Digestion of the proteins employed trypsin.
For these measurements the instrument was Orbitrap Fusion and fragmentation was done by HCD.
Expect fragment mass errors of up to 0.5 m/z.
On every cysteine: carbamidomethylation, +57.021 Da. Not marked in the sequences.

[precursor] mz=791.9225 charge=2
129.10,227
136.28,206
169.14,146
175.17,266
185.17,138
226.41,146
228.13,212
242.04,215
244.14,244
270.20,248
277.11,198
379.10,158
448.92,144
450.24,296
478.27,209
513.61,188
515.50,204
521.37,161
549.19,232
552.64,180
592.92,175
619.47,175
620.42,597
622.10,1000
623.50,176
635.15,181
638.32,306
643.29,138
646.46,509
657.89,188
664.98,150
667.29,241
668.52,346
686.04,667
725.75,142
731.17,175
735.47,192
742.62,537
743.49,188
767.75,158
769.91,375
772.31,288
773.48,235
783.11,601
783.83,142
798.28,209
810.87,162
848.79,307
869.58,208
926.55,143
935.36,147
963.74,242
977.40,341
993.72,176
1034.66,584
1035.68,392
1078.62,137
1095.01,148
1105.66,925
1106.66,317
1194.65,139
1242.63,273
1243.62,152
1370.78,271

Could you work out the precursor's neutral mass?
It comes to 1581.830 Da, via (m/z − 1.00728) × 2.

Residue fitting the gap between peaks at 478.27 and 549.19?
Gap 70.92: alanine (A), residue mass 71.04.

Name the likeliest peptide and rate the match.
1) VLGAHAGELDGIAGFR (prob. 99%)

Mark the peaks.
m/z 175.17: y1
m/z 185.17: a2
m/z 270.20: b3
m/z 379.10: y3
m/z 450.24: y4
m/z 478.27: b5
m/z 521.37: a6
m/z 549.19: b6
m/z 620.42: y6
m/z 622.10: y12(2+)
m/z 686.04: y14(2+)
m/z 735.47: y7 or b8
m/z 742.62: y15(2+)
m/z 783.11: p-H2O(2+)
m/z 783.83: p-NH3(2+)
m/z 848.79: y8 or b9
m/z 963.74: b10
m/z 977.40: y9
m/z 1034.66: y10
m/z 1035.68: y10 13C
m/z 1105.66: y11
m/z 1106.66: y11 13C
m/z 1242.63: y12
m/z 1243.62: y12 13C
m/z 1370.78: y14

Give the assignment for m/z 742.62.
m/z 742.62 is identified as y15(2+), representing the last 15 residues (LGAHAGELDGIAGFR), charge 2+.

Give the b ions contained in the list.
b3, b5, b6 and b10.

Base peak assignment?
The ion y12(2+) gives the peak at m/z 622.10; it corresponds to the last 12 residues (HAGELDGIAGFR), charge 2+.